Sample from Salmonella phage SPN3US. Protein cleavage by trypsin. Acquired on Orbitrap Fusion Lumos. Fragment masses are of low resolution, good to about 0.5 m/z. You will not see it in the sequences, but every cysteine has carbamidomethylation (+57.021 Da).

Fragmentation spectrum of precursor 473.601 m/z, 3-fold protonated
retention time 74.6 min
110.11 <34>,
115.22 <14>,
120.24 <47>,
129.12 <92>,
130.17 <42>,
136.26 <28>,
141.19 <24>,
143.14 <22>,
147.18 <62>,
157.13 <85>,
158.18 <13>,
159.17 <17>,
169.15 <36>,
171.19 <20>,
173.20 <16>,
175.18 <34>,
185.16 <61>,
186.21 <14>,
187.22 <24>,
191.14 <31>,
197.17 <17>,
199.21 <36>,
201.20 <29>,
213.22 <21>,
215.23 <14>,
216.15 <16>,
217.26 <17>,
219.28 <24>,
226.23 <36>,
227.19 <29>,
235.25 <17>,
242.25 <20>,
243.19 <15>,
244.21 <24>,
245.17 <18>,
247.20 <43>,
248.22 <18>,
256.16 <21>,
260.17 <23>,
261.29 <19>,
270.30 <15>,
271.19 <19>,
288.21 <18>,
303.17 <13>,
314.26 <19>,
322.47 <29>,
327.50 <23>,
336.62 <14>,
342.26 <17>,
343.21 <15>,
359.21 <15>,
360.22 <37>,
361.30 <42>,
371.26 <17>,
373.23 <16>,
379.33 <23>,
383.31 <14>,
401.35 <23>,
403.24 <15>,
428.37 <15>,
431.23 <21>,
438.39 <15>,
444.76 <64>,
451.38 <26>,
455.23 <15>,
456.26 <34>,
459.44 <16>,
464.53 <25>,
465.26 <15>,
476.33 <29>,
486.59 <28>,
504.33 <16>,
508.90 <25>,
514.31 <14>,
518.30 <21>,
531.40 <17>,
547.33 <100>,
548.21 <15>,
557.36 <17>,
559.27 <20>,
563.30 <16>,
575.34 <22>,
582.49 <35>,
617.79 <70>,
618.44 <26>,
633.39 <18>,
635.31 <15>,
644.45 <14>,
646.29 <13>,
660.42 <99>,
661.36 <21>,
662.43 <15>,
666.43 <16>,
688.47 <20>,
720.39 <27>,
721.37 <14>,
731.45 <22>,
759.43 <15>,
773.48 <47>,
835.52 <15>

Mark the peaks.
y1 +K 147.18; y2 +L 260.17; y3 +T 361.30; y4 +D 476.33; y5 +A 547.33; y6 +I 660.42; y7 +L 773.48; y8²⁺ +K 451.38; y9²⁺ +D 508.90; y10²⁺ +F 582.49; y11²⁺ +A 617.79; y12²⁺ +P 666.43; y12³⁺ 444.76; b2 +SP 185.16; b3 +A 256.16; b4 +F 403.24; b5 +D 518.30; b6 +K 646.29; b7 +L 759.43; y1-H2O 129.12; y2-H2O 242.25; a2 157.13; imm F 120.24; y5 M+1 548.21; y6 M+1 661.36

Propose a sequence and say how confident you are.
SPAFDKLIADTLK, confident